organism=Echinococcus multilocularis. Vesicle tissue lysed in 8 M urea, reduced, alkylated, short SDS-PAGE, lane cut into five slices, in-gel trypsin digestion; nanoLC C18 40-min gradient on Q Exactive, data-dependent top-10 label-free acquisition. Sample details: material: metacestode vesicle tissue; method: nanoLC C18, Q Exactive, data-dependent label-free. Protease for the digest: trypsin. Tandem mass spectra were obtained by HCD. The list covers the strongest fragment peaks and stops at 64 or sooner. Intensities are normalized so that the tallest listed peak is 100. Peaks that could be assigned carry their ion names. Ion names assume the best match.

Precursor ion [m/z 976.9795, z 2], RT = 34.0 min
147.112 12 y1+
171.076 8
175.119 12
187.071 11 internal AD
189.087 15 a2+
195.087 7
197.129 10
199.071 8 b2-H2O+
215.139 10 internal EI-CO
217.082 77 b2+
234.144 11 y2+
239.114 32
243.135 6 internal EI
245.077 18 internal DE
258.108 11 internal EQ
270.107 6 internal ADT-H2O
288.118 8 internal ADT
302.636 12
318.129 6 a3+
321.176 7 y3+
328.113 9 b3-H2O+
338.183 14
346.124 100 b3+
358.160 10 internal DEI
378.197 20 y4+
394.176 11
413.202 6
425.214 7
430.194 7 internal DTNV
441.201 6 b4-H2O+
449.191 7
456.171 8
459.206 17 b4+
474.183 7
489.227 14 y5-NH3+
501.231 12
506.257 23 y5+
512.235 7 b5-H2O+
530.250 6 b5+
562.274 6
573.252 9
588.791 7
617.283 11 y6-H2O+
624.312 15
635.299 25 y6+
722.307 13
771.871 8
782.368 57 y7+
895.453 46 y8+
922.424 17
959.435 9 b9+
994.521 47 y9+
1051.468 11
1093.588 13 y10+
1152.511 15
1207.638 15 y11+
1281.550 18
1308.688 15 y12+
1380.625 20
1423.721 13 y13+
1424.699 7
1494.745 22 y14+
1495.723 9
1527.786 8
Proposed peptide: TDEIADTNVVIFEQGSSK
Conf.: confident, 99%
Close rivals: none close
Modified residues: none
Calculated monoisotopic mass: 1951.9375 Da
Precursor mass error: +3.6 ppm
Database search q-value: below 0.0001
Protein's organism: Echinococcus multilocularis
Neutral mass: 1951.944 Da